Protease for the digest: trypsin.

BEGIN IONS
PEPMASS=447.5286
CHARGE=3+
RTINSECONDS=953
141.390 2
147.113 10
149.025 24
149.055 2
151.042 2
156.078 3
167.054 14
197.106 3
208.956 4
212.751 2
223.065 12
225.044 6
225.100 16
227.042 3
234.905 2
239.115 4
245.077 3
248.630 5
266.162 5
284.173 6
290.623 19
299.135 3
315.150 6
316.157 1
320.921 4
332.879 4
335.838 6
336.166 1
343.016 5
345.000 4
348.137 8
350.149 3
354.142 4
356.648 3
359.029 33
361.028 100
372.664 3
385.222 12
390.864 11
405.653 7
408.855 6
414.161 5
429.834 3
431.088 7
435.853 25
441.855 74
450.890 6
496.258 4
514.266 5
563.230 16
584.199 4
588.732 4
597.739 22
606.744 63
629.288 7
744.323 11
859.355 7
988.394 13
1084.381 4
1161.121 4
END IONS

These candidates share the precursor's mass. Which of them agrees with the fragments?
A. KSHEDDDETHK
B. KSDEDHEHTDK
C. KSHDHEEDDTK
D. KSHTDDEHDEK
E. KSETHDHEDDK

KSHEDDDETHK, candidate A. A count of matched b and y ions gives 16 for A, 7 for B, 5 for C, 5 for D and 4 for E.

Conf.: 99%
Peak labels:
441.855: p-NH3³⁺
606.744: y10²⁺
597.739: b10²⁺
290.623: b5-NH3²⁺
225.100: int SH
563.230: y9²⁺
988.394: y8
385.222: y3
744.323: y6
147.113: y1
348.137: b6-NH3²⁺
405.653: b7-NH3²⁺
859.355: y7
629.288: y5
284.173: y2
315.150: y5²⁺
514.266: y4
266.162: y2-H2O
414.161: b7²⁺
248.630: y4-H2O²⁺
239.115: int TH
496.258: y4-H2O
588.732: b10-H2O²⁺
354.142: int SHE
372.664: y6²⁺
356.648: b6²⁺
245.077: int ED
197.106: int SH-CO
299.135: b5²⁺
336.166: b3-NH3